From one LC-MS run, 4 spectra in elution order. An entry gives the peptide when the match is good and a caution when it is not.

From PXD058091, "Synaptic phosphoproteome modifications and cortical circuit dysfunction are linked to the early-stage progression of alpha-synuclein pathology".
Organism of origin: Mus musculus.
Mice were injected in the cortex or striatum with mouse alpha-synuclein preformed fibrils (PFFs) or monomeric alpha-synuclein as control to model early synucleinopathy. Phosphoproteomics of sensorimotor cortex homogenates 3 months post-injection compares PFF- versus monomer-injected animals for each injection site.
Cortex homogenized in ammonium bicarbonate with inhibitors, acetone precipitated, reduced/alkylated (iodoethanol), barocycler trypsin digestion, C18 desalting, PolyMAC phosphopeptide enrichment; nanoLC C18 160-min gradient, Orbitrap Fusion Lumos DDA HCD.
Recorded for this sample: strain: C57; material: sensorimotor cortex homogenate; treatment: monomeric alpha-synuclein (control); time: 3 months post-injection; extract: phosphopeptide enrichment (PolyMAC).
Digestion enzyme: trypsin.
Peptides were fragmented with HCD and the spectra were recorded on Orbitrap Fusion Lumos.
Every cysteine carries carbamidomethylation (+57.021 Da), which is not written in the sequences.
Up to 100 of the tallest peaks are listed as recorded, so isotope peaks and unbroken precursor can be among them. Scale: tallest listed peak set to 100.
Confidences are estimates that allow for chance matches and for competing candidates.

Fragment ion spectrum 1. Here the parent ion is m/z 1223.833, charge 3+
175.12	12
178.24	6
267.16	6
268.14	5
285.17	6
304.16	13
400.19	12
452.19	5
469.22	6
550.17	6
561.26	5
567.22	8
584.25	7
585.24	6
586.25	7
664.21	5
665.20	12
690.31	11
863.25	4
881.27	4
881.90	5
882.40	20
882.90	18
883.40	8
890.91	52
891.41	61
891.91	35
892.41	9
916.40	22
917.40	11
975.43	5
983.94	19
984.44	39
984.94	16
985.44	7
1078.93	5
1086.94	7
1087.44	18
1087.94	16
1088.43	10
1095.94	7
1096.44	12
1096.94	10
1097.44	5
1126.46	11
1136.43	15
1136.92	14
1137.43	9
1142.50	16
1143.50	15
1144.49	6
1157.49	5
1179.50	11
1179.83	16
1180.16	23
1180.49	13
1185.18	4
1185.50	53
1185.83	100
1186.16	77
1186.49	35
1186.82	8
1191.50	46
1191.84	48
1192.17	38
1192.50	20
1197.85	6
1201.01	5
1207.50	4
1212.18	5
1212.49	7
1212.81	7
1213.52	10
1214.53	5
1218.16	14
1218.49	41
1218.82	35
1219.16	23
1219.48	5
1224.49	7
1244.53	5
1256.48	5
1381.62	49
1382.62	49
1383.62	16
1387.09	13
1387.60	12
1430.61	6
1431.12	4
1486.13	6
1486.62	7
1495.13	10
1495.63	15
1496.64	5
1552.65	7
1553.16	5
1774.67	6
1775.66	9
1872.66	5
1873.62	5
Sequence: QRS[+79.9663]DDESPSTSSGSSDADQRDPAAPEPEEQEER, probability 98%
Share of listed intensity explained: 54%; Bond coverage: 11 of 32; From protein: Ubiquitin-conjugating enzyme E2 E3 (Ube2e3, P52483)
Interpreted peaks: 891.41 = y15++ iso1 | 890.91 = y15++ | 1382.62 = y12+ iso1 | 1381.62 = y12+ | 1191.50 = y22-H2O++ | 1218.49 = parent-NH3+++ iso1 | 984.44 = y17++ iso1 | 1218.82 = parent-NH3+++ iso2 | 891.91 = y15++ iso2 | 1219.16 = parent-NH3+++ iso3 | 916.40 = y7+ | 882.40 = y15-NH3++ | 983.94 = y17++ | 882.90 = y15-NH3++ iso1 | 1142.50 = y9+ | 1383.62 = y12+ iso2 | 984.94 = y17++ iso2 | 1143.50 = y9+ iso1 | 1136.43 = b21-NH3++ | 1136.92 = b21-NH3++ iso1 | 1218.16 = parent-NH3+++ | 304.16 = y2+ | 175.12 = y1+ | 665.20 = b5-NH3+ | 1096.44 = b21-H3PO4++ iso1 | 400.19 = internal DQR | 917.40 = y7+ iso1 | 690.31 = y5+ | 1096.94 = b21-H3PO4++ iso2 | 1213.52 = y10+ | 892.41 = y15++ iso3 | 1137.43 = b21-NH3++ iso2 | 883.40 = y15-NH3++ iso2 | 584.25 = b5-H3PO4+ | 1095.94 = b21-H3PO4++ | 1486.62 = y28-NH3++ iso1 | 985.44 = y17++ iso3 | 1486.13 = y28-NH3++ | 469.22 = b4-H3PO4+ | 267.16 = b2-H2O+ | 285.17 = b2+ | 1144.49 = y9+ iso2 | 268.14 = b2-NH3+ | 664.21 = b5-H2O+ | 561.26 = y4+ | 975.43 = y17-NH3++ | 881.90 = y15-H2O++ | 1097.44 = b21-H3PO4++ iso3 | 1214.53 = y10+ iso1 | 881.27 = b7-NH3+

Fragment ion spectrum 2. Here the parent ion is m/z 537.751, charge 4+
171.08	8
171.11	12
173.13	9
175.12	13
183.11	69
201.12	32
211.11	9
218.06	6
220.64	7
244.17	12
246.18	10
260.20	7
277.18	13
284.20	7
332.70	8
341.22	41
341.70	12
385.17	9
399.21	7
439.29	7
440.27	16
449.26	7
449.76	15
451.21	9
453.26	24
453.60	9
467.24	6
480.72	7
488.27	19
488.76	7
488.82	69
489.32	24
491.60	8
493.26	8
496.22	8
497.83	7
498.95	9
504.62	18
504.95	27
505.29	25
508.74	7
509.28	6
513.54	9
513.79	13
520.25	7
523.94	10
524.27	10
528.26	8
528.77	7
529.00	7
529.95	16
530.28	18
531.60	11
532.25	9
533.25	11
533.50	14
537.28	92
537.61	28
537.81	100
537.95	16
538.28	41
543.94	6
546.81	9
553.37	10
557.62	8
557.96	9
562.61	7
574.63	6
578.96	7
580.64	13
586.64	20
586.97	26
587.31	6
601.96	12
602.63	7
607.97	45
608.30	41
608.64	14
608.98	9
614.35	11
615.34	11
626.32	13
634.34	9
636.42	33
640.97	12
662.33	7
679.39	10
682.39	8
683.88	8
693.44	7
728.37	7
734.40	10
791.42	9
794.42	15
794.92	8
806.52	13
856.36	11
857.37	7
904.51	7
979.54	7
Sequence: EVSM[+15.9949]DDHKLS[+79.9663]LDELHRK, probability 99%
Share of listed intensity explained: 15%; Bond coverage: 8 of 16; From protein: Sodium/potassium-transporting ATPase subunit alpha-1 (Atp1a1, Q8VDN2)
Interpreted peaks: 201.12 = a2+ | 440.27 = y3+ | 794.42 = y13-H3PO4++ | 533.50 = parent-NH3++++ | 277.18 = y4++ | 341.70 = y5++ | 533.25 = parent-H2O++++ | 679.39 = y11-H3PO4++ | 553.37 = y4+ | 524.27 = y12+++ | 211.11 = b2-H2O+ | 546.81 = y9-H3PO4++ | 332.70 = y5-H2O++ | 794.92 = y13-H3PO4++ iso1 | 682.39 = y5+ | 480.72 = y15++++ | 220.64 = y3++ | 728.37 = y11++ | 562.61 = y13+++ | 979.54 = y8-H3PO4+ | 399.21 = y6++

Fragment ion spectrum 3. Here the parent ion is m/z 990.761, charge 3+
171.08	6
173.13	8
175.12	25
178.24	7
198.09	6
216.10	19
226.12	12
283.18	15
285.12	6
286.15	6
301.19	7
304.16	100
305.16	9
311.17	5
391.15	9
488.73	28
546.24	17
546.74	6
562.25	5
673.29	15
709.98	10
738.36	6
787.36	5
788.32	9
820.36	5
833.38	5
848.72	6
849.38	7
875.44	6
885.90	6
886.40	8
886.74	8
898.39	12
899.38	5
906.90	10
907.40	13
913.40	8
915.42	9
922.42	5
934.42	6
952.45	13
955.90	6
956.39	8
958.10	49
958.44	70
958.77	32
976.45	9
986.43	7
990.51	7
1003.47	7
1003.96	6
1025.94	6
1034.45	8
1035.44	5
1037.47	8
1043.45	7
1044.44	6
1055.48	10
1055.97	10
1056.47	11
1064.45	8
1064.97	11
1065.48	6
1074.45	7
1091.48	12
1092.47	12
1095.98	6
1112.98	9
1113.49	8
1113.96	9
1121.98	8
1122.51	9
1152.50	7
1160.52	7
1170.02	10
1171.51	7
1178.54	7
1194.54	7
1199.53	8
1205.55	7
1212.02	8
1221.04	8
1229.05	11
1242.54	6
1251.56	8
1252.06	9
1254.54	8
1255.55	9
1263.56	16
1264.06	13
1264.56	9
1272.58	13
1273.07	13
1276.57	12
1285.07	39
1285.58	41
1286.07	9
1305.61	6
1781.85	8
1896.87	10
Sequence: AGSISTLDSLDFARYS[+79.9663]DDGNRETDER, probability 90%
Share of listed intensity explained: 54%; Bond coverage: 7 of 25; From protein: RAB11-binding protein RELCH (Relch, Q148V7)
Interpreted peaks: 304.16 = y2+ | 958.44 = parent-H3PO4+++ iso1 | 958.10 = parent-H3PO4+++ | 1285.58 = b24-H3PO4++ iso1 | 1285.07 = b24-H3PO4++ | 958.77 = parent-H3PO4+++ iso2 | 488.73 = y8++ | 175.12 = y1+ | 216.10 = b3+ | 546.24 = y9++ | 1272.58 = y22-H3PO4++ | 1273.07 = y22-H3PO4++ iso1 | 907.40 = y15-H3PO4++ iso1 | 1276.57 = b23++ | 1091.48 = y9+ | 1229.05 = y21-H3PO4++ | 906.90 = y15-H3PO4++ | 1896.87 = b18-H3PO4+ | 976.45 = y8+ | 1286.07 = b24-H3PO4++ iso2 | 305.16 = y2+ iso1 | 1121.98 = y19-H3PO4++ | 1034.45 = b20-H3PO4++ | 1781.85 = b17-H3PO4+ | 1064.45 = y18-H3PO4++ | 1074.45 = y9-NH3+ | 1178.54 = y20-H3PO4++ | 1152.50 = b21-H2O++ | 198.09 = b3-H2O+ | 955.90 = y15++ | 546.74 = y9++ iso1 | 286.15 = y2-H2O+ | 787.36 = y6-H2O+ | 311.17 = b4-H2O+ | 833.38 = y14-H3PO4++

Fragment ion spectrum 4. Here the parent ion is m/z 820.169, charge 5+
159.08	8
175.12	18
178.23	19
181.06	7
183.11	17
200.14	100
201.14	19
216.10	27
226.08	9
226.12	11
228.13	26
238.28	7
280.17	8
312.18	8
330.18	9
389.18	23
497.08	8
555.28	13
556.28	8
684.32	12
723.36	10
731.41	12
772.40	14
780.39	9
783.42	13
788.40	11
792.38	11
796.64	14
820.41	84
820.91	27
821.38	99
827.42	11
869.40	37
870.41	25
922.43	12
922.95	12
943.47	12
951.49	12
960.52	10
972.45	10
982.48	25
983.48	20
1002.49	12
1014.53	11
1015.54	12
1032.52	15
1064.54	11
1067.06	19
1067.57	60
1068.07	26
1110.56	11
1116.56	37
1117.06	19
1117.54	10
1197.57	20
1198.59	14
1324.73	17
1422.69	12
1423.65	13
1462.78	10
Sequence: SAS[+79.9663]QDRLEDVTTHHPWPCSTSQDALSQLGQEGWHR, probability 45%; else S[+79.9663]ASQDRLEDVTTHHPWPCSTSQDALSQLGQEGWHR, probability 10%; else SASQDRLEDVT[+79.9663]THHPWPCSTSQDALSQLGQEGWHR, probability 10%; else SASQDRLEDVTTHHPWPCS[+79.9663]TSQDALSQLGQEGWHR, probability 5%
Same sequence; the site is what is uncertain.
Interpreted peaks for the first candidate: 869.40 = y7+ | 982.48 = y8+ | 870.41 = y7+ iso1 | 983.48 = y8+ iso1 | 1197.57 = y10+ | 175.12 = y1+ | 555.28 = y4+ | 684.32 = y5+ | 1110.56 = y9+ | 556.28 = y4+ iso1 | 312.18 = y2+ | 159.08 = b2+